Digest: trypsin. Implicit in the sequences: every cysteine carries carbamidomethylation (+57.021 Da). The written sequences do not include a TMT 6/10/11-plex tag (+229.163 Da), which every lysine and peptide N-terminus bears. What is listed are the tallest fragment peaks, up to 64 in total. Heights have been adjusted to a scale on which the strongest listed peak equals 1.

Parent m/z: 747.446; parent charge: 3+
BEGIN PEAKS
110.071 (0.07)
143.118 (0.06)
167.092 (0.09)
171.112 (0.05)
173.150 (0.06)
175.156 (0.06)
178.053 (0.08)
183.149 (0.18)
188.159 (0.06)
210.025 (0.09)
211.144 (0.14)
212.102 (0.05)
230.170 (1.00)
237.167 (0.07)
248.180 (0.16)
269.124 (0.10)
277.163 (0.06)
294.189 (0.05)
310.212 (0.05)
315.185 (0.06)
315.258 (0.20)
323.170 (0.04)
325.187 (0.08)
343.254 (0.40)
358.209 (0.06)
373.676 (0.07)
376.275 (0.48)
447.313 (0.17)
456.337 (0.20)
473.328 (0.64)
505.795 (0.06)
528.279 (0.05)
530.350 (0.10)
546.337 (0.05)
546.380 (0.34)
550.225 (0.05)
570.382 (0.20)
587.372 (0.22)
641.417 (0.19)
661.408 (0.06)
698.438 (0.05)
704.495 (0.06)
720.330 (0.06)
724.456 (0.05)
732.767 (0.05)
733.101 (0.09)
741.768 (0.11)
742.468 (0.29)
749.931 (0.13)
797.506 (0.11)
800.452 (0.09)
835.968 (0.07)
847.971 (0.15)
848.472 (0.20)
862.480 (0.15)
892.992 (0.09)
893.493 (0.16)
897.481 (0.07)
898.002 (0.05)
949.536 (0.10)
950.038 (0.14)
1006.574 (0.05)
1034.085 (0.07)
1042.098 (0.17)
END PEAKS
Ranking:
- LLNATPNGVIRNSDVAK - 99%
Intensity explained: 58% | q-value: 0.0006 | Precursor neutral mass: 2239.316 Da | Residues the ladder does not order: P6-R11, N12-S13
Explained peaks: tag ion at 230.170, internal-PNG at 269.124, a1 at 315.258, b1 at 343.254, y1 at 376.275, y2 at 447.313, b2 at 456.337, y3 at 546.380, b3 at 570.382, b4 at 641.417, y4 at 661.408, b5-H2O at 724.456, precursor-NH3+++ at 741.768, b5 at 742.468, y12++ at 749.931, y13++ at 800.452, y14++ at 835.968, b14++ at 847.971, b14++ isotope at 848.472, y6 at 862.480, y15++ at 892.992, y15++ isotope at 893.493, y16++ at 949.536, y16++ isotope at 950.038